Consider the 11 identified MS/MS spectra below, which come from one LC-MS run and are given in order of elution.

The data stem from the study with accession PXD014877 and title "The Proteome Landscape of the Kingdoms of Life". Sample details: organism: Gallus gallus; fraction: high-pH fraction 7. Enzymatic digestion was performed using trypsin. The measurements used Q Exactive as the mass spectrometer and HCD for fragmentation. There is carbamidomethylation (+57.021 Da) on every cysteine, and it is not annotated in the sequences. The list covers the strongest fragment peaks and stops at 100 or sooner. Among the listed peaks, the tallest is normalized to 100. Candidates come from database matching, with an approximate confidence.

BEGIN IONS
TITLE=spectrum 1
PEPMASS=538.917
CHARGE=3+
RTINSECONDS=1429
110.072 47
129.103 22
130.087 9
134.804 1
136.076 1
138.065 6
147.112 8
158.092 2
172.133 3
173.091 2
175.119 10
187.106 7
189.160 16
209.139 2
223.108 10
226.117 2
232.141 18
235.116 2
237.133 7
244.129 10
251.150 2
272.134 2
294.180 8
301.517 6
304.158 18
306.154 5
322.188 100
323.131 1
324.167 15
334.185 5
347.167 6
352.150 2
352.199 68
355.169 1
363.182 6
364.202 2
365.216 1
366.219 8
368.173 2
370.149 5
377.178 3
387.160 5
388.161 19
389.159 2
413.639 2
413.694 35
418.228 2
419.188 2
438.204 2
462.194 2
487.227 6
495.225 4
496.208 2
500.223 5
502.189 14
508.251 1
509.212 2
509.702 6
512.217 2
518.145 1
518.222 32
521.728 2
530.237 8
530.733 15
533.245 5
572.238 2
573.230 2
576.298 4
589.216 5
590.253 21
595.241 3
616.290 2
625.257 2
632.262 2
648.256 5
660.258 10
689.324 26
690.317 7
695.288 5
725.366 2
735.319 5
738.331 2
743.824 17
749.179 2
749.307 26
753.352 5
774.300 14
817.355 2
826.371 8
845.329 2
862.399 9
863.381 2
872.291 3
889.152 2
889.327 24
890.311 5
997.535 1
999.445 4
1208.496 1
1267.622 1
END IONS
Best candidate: KPSDSTHITNDDER
Confidence in the match: 0.99
Modified residues: none; From protein: Structural maintenance of chromosomes flexible hinge domain-containing protein 1 (SMCHD1, A0A8V0X257)
Assigned peaks: {"imm. H": 110.072, "y(1)-NH3": 158.092, "y(1)": 175.119, "y(2)": 304.158, "internal-THI-H2O": 334.185, "internal-THI": 352.199, "b(7)-H2O++": 368.173, "b(7)++": 377.178, "y(3)": 419.188, "y(8)++": 500.223, "precursor-NH3+++": 533.245, "b(6)": 616.290, "internal-PSDSTH": 625.257, "y(5)": 648.256, "y(12)++": 695.288, "y(13)-NH3++": 735.319, "y(13)++": 743.824, "y(6)": 749.307, "b(7)": 753.352, "y(7)": 862.399, "y(8)": 999.445}

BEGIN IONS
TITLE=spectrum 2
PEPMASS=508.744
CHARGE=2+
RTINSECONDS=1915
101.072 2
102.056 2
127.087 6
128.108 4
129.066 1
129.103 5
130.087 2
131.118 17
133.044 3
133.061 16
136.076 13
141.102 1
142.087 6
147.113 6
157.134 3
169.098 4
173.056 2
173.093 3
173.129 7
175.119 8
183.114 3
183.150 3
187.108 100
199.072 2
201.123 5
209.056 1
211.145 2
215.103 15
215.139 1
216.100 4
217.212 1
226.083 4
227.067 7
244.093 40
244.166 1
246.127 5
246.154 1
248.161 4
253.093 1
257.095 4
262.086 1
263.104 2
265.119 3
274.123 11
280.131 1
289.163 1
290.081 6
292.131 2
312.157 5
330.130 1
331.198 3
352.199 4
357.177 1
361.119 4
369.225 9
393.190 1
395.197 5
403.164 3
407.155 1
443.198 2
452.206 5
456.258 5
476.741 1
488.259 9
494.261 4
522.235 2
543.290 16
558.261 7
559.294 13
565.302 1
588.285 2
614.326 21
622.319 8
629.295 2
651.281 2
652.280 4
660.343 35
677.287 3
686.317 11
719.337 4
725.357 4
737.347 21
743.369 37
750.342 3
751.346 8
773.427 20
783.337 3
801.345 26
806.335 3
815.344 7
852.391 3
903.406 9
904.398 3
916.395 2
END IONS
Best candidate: LCEASSPPR
Confidence in the match: 0.99
Modified residues: only the fixed ones; From protein: Nei like DNA glycosylase 1 (NEIL1, A0A8V0ZC51)
Assigned peaks: {"imm. E": 102.056, "imm. C(cam)": 133.044, "y(1)": 175.119, "a(2)": 246.127, "b(2)": 274.123, "y(3)-NH3": 352.199, "internal-CEA": 361.119, "y(3)": 369.225, "b(3)": 403.164, "y(8)-H2O++": 443.198, "y(8)++": 452.206, "y(4)": 456.258, "y(5)": 543.290, "y(6)": 614.326, "y(7)-H2O": 725.357, "y(7)": 743.369, "y(8)": 903.406}

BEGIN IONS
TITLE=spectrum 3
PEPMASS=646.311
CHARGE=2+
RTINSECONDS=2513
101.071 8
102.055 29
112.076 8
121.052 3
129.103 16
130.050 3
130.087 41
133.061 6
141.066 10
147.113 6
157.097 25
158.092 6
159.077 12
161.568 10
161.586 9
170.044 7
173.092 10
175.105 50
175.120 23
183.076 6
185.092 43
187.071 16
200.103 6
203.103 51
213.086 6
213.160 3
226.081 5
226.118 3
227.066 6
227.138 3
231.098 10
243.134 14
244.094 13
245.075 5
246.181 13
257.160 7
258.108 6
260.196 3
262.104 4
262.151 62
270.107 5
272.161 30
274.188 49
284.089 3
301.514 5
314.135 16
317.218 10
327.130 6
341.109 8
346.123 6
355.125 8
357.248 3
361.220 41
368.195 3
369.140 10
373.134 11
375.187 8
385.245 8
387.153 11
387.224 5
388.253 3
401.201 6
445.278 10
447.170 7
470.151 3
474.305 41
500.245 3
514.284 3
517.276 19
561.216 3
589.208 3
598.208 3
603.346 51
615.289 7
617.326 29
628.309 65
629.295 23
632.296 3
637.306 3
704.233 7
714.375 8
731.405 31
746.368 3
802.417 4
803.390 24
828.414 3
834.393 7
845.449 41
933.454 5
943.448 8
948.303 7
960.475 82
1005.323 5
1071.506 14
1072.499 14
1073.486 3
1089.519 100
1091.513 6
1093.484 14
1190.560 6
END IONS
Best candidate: TTEDNQELVSR
Confidence in the match: 0.99
Modified residues: none; From protein: Autophagy related 16 like 2 (ATG16L2, A0A8V0ZYB6)
Assigned peaks: {"imm. Q": 101.071, "imm. E": 102.055, "y(1)-NH3": 158.092, "a(2)": 175.105, "y(1)": 175.120, "b(2)-H2O": 185.092, "b(2)": 203.103, "internal-TE-H2O": 213.086, "internal-LV": 213.160, "internal-ED-H2O": 227.066, "internal-TE": 231.098, "internal-EL": 243.134, "internal-ED": 245.075, "internal-QE": 258.108, "y(2)": 262.151, "b(3)-H2O": 314.135, "internal-TED": 346.123, "y(3)": 361.220, "b(4)": 447.170, "y(4)": 474.305, "b(5)": 561.216, "y(5)": 603.346, "precursor-H2O++": 637.306, "y(6)-NH3": 714.375, "y(6)": 731.405, "y(7)-NH3": 828.414, "y(7)": 845.449, "y(8)-NH3": 943.448, "y(8)": 960.475, "y(9)-H2O": 1071.506, "y(9)-NH3": 1072.499, "y(9)": 1089.519, "y(10)": 1190.560}

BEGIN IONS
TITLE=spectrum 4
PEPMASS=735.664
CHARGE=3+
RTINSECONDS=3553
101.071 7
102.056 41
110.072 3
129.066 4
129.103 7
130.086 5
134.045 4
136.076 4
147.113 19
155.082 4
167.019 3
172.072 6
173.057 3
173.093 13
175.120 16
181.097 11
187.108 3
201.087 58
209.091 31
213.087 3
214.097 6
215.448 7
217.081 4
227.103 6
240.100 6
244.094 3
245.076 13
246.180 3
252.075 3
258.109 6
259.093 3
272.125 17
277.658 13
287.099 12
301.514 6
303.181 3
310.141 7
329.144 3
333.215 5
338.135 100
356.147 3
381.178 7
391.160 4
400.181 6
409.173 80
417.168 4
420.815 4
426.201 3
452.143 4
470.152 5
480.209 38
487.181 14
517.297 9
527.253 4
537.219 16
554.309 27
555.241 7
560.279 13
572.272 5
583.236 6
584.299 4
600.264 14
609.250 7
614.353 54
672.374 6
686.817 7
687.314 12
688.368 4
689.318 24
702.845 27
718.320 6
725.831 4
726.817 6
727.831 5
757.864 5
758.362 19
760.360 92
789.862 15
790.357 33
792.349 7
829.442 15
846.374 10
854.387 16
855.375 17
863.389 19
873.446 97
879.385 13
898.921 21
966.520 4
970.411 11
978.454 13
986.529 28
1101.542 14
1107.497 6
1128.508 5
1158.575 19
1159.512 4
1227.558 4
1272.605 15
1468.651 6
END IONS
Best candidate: (-17.03)-QPEAAEQPEM(+15.99)EHSQPPSSVK
Confidence in the match: 0.99
Modified residues: cyclisation to pyroglutamate on the N-terminus and oxidation on M10; From protein: Epsin 3 (EPN3, F1NZR2)
Assigned peaks: {"imm. Q": 101.071, "imm. E": 102.056, "imm. H": 110.072, "y(1)-H2O": 129.103, "y(1)-NH3": 130.086, "y(1)": 147.113, "a(2)": 181.097, "b(2)": 209.091, "y(2)": 246.180, "internal-EAA": 272.125, "a(3)": 310.141, "internal-AEQ": 329.144, "y(3)": 333.215, "b(3)": 338.135, "a(4)": 381.178, "b(4)-H2O": 391.160, "internal-AAEQ": 400.181, "b(4)": 409.173, "internal-AEQP": 426.201, "b(5)": 480.209, "y(5)": 517.297, "b(6)": 609.250, "y(6)": 614.353, "y(13)-H2O++": 725.831, "y(14)-H2O++": 789.862, "y(14)-NH3++": 790.357, "y(8)": 829.442, "y(15)-H2O++": 854.387, "y(15)++": 863.389, "y(16)++": 898.921, "y(13)": 1468.651}

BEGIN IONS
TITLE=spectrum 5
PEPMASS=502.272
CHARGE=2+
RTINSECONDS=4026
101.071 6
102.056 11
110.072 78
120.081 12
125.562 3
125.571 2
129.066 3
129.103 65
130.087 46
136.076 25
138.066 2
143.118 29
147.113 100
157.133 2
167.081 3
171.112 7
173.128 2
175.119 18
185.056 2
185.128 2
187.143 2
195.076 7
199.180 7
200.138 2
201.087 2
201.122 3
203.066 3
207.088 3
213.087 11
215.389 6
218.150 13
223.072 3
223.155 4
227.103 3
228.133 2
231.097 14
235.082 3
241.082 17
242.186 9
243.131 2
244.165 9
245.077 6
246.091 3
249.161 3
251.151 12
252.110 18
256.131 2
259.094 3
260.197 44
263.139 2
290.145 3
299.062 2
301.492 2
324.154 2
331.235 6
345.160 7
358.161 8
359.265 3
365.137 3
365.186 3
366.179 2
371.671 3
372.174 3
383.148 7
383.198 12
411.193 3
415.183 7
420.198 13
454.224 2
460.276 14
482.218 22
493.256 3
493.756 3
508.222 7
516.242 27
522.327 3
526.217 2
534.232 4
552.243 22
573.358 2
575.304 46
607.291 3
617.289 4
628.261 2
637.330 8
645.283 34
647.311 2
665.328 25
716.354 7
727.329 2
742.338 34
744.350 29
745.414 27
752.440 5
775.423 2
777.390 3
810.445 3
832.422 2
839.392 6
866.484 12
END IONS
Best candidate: HNMVYVIK
Confidence in the match: 0.99
Modified residues: none
Assigned peaks: {"imm. H": 110.072, "y(1)-H2O": 129.103, "y(1)-NH3": 130.087, "imm. Y": 136.076, "y(1)": 147.113, "b(2)-NH3": 235.082, "y(2)-H2O": 242.186, "b(2)": 252.110, "y(2)": 260.197, "internal-NMV": 345.160, "y(3)": 359.265, "b(3)-H2O": 365.137, "b(3)": 383.148, "a(4)": 454.224, "b(4)": 482.218, "precursor-NH3++": 493.756, "internal-NMVY": 508.222, "y(4)": 522.327, "a(5)": 617.289, "b(5)-NH3": 628.261, "b(5)": 645.283, "a(6)": 716.354, "b(6)-NH3": 727.329, "b(6)": 744.350, "y(6)": 752.440, "y(7)": 866.484}
Another precursor seems to contribute: EEGIDELAK (2+, m/z 502.25): y(2) 218.150, b(2) 259.094, y(3) 331.235, y(4) 460.276, y(5) 575.304, y(7) 745.414

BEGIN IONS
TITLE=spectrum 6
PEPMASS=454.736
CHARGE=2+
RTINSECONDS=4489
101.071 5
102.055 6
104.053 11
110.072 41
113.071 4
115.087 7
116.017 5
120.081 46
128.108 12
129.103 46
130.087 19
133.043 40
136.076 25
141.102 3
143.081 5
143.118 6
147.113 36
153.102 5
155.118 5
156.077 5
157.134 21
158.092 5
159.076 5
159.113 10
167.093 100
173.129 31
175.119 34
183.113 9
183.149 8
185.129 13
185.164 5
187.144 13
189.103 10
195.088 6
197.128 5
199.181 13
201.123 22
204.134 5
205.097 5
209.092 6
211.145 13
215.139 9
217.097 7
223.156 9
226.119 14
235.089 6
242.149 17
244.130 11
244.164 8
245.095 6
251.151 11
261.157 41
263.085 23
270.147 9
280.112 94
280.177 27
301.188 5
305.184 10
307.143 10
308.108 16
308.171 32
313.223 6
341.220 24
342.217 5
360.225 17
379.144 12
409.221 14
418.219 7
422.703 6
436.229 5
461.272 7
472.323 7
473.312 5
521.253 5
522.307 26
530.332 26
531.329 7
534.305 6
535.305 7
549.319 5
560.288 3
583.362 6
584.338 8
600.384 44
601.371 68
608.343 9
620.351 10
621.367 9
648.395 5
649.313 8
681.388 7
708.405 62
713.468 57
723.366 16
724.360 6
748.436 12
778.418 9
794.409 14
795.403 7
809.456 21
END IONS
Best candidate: CFAGLVNK
Confidence in the match: 0.99
Modified residues: only the fixed ones; From protein: MMS19 nucleotide excision repair protein (MMS19, A0A8V0ZLK5)
Assigned peaks: {"imm. F": 120.081, "y(1)-H2O": 129.103, "y(1)-NH3": 130.087, "a(1)": 133.043, "y(1)": 147.113, "internal-AGL": 242.149, "y(2)-NH3": 244.130, "y(2)": 261.157, "a(2)": 280.112, "y(6)++": 301.188, "b(2)": 308.108, "internal-AGLV": 341.220, "y(3)-H2O": 342.217, "y(3)": 360.225, "b(3)": 379.144, "y(4)": 473.312, "y(5)": 530.332, "y(6)-NH3": 584.338, "y(6)": 601.371, "y(7)": 748.436}

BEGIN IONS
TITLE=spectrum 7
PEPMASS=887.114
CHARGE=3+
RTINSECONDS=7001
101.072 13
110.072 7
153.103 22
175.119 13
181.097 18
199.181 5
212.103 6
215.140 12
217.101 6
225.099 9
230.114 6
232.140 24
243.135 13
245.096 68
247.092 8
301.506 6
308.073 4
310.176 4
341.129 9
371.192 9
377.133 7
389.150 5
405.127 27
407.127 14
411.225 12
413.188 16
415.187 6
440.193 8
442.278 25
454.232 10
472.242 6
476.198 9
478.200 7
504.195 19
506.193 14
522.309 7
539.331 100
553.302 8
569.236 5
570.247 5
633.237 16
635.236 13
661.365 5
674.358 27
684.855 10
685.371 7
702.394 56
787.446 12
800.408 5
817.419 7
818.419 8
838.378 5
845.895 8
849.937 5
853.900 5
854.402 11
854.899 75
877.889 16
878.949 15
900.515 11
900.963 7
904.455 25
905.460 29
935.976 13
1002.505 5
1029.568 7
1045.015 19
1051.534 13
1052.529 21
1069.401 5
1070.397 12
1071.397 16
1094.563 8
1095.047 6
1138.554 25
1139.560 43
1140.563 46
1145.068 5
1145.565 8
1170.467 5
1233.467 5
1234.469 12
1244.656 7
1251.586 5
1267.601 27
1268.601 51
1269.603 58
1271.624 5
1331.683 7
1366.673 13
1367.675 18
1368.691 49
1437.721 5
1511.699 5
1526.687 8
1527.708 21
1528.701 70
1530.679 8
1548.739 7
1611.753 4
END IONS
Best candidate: LEQTVSMATTTQPMTQHLHITYK
Confidence in the match: 0.90
Modified residues: none
Assigned peaks: {"imm. Q": 101.072, "imm. H": 110.072, "a(2)": 215.140, "b(2)": 243.135, "y(2)": 310.176, "b(3)": 371.192, "y(3)": 411.225, "b(4)-H2O": 454.232, "b(4)": 472.242, "b(5)-H2O": 553.302, "y(5)": 661.365, "y(11)++": 684.855, "y(14)++": 849.937, "y(16)++": 935.976, "y(18)++": 1045.015, "y(19)++": 1094.563, "y(20)++": 1145.068, "b(11)-H2O": 1145.565, "y(11)": 1368.691}

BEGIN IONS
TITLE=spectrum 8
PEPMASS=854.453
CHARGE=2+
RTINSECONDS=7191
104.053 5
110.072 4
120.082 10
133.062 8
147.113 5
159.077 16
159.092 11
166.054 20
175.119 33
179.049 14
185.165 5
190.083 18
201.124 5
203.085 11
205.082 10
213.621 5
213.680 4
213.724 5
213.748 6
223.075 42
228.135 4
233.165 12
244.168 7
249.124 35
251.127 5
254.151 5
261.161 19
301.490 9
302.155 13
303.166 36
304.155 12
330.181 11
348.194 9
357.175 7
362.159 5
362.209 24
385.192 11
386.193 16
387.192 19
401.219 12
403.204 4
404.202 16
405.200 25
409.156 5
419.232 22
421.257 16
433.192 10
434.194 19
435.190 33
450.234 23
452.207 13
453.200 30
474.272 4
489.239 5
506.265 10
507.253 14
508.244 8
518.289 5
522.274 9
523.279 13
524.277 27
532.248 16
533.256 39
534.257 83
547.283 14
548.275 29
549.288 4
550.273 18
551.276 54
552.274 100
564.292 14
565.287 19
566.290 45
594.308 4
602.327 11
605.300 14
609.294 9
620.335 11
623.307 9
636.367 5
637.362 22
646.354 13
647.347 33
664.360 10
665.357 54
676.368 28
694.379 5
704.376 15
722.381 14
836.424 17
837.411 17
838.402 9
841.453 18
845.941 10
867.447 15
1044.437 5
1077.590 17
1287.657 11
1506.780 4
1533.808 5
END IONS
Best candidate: LNEWAPRPPPEFVR
Confidence in the match: 0.90
Modified residues: none; From protein: PRKR-interacting protein 1 homolog (PRKRIP1, Q5ZKU0)
Assigned peaks: {"imm. F": 120.082, "imm. W": 159.092, "y(1)": 175.119, "b(2)": 228.135, "b(3)": 357.175, "y(3)": 421.257, "b(9)-H2O++": 522.274, "y(5)": 647.347, "y(11)++": 676.368, "y(7)": 841.453, "precursor-NH3++": 845.941, "b(7)": 867.447, "y(9)-NH3": 1077.590, "b(11)": 1287.657, "b(13)": 1533.808}

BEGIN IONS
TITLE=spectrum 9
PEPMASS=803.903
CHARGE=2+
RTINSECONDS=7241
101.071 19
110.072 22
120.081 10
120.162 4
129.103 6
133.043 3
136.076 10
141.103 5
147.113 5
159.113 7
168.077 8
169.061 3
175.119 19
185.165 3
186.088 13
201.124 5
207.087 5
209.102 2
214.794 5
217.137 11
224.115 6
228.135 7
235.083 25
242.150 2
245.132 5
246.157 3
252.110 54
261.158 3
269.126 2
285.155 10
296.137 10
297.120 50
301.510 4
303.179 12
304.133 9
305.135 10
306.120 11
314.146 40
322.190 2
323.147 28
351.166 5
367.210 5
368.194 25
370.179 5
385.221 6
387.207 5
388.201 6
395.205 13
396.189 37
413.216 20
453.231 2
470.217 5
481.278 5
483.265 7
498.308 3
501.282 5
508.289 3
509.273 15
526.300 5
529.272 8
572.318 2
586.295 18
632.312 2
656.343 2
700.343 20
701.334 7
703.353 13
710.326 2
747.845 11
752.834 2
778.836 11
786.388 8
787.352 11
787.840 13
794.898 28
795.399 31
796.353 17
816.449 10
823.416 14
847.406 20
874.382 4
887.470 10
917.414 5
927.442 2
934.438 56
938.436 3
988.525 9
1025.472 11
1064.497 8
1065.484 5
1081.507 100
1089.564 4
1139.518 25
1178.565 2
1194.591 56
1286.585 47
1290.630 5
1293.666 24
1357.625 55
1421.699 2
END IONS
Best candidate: QGQVIFSFNGPEQR
Confidence in the match: 0.99
Modified residues: none
Assigned peaks: {"a(1)": 101.071, "imm. F": 120.081, "b(2)-H2O": 168.077, "b(2)-NH3": 169.061, "y(1)": 175.119, "b(2)": 186.088, "internal-QV": 228.135, "internal-IF": 261.158, "internal-NGP": 269.126, "internal-GQV": 285.155, "b(3)-H2O": 296.137, "b(3)-NH3": 297.120, "y(2)": 303.179, "b(3)": 314.146, "a(4)": 385.221, "b(4)-H2O": 395.205, "b(4)-NH3": 396.189, "b(4)": 413.216, "b(5)-H2O": 508.289, "b(5)-NH3": 509.273, "b(5)": 526.300, "y(4)": 529.272, "y(5)": 586.295, "b(6)-NH3": 656.343, "y(6)": 700.343, "precursor-H2O++": 794.898, "precursor-NH3++": 795.399, "y(7)": 847.406, "y(8)-NH3": 917.414, "y(8)": 934.438, "y(9)": 1081.507, "y(10)": 1194.591, "y(11)": 1293.666}
Another precursor seems to contribute: NHAFNSDLQEMFR (2+, m/z 804.87): b(2) 252.110, y(2) 322.190, b(3) 323.147, y(3) 453.231, b(4) 470.217, y(5) 710.326, y(6) 823.416, y(7) 938.436, y(8) 1025.472, y(9) 1139.518, y(10) 1286.585, y(11) 1357.625

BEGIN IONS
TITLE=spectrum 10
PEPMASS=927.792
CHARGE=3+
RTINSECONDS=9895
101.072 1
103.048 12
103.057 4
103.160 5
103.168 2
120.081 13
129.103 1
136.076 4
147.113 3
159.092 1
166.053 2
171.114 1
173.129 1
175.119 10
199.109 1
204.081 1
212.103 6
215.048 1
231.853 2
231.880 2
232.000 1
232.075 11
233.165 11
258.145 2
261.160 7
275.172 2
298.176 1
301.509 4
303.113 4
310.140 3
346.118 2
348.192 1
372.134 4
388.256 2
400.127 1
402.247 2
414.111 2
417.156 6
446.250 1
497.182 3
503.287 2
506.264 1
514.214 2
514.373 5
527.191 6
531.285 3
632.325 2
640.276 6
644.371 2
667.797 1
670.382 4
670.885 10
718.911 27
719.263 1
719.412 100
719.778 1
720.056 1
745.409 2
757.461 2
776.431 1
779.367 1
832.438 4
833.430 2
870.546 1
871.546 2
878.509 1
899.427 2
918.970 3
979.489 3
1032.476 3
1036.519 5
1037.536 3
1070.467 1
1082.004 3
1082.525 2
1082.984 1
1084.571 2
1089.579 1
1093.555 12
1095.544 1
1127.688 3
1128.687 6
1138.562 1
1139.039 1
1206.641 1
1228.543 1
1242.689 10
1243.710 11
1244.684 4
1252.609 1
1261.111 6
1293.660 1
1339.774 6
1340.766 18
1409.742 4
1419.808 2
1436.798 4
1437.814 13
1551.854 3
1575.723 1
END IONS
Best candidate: LFSSALVSSHTDNESLGGFSIEDIQK
Confidence in the match: 0.99
Modified residues: none
Assigned peaks: {"imm. Q": 101.072, "imm. F": 120.081, "y(1)-H2O": 129.103, "y(1)": 147.113, "a(2)": 233.165, "y(2)-NH3": 258.145, "b(2)": 261.160, "y(2)": 275.172, "b(3)": 348.192, "y(3)": 388.256, "y(4)": 503.287, "b(5)": 506.264, "y(5)": 632.325, "y(6)": 745.409, "b(15)-H2O++": 779.367, "y(7)": 832.438, "y(19)++": 1032.476, "y(9)": 1036.519, "y(20)++": 1082.004, "y(10)": 1093.555, "y(21)++": 1138.562, "y(11)": 1206.641, "y(24)-NH3++": 1252.609, "y(24)++": 1261.111, "y(12)": 1293.660, "b(15)": 1575.723}

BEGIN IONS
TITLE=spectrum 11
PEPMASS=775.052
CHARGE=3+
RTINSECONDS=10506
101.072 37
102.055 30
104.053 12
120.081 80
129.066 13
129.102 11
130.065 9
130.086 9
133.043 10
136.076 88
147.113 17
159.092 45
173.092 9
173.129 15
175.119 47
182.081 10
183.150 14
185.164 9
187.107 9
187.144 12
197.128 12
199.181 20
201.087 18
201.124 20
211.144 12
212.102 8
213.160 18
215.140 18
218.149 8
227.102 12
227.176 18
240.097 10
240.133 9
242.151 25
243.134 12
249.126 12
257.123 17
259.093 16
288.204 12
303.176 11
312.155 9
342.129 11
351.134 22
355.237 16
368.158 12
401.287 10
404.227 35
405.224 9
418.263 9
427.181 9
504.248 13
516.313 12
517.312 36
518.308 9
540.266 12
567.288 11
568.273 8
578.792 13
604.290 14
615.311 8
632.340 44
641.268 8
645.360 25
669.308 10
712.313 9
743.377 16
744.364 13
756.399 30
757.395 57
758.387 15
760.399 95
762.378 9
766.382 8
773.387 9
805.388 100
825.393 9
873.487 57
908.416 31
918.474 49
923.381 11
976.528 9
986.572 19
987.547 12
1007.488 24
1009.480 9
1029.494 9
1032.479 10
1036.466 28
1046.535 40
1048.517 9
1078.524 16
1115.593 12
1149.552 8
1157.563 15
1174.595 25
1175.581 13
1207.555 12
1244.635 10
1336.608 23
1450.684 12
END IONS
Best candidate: ILQMEEEYIQQICEDLLR
Confidence in the match: 0.99
Modified residues: only the fixed ones; From protein: T-complex protein 1 subunit gamma (CCT3, A0A8V1ACX6)
Assigned peaks: {"imm. Q": 101.072, "imm. E": 102.055, "imm. M": 104.053, "imm. C(cam)": 133.043, "imm. Y": 136.076, "y(1)": 175.119, "a(2)": 199.181, "b(2)": 227.176, "y(2)": 288.204, "b(3)": 355.237, "y(3)": 401.287, "y(4)": 516.313, "y(9)-H2O++": 578.792, "b(5)": 615.311, "y(5)": 645.360, "b(6)": 744.364, "y(6)": 805.388, "y(7)": 918.474, "y(8)-NH3": 1029.494, "b(8)": 1036.466, "y(8)": 1046.535, "b(9)": 1149.552, "y(9)-NH3": 1157.563, "y(9)": 1174.595}